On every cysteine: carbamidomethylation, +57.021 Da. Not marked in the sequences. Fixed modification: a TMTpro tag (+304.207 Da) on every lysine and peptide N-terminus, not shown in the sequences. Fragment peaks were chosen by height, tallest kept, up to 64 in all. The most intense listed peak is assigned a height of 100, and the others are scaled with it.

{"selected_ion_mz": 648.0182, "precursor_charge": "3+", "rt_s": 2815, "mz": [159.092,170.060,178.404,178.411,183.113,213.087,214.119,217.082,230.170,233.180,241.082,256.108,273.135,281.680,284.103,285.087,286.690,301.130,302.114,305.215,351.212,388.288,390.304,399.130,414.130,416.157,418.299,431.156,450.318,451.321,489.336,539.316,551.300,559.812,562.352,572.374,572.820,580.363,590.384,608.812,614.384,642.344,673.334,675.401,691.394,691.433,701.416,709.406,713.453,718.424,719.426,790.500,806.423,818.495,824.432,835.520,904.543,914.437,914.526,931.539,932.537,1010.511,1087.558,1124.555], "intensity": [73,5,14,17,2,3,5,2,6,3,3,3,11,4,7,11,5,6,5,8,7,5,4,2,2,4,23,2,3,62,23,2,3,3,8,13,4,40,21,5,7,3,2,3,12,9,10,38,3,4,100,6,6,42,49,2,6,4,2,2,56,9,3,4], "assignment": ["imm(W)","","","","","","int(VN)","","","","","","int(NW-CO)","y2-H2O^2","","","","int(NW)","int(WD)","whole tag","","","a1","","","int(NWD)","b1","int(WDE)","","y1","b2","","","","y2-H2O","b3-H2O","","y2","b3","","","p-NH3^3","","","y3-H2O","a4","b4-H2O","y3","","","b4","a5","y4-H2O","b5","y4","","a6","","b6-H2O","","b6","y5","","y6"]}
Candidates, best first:
- LATEVNWDEEK (very high)
Molecular formula: C74[13C]14H138N16[15N]4O28
Theoretical neutral mass: 1941.0341 Da
Intensity explained: 82%
From protein: DNA mismatch repair protein Mlh1 (MLH1, P40692)
Position in protein: 660-670

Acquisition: Sample species: Homo sapiens. Protease: trypsin. Precursors were fragmented using HCD; instrument: Orbitrap Fusion Lumos.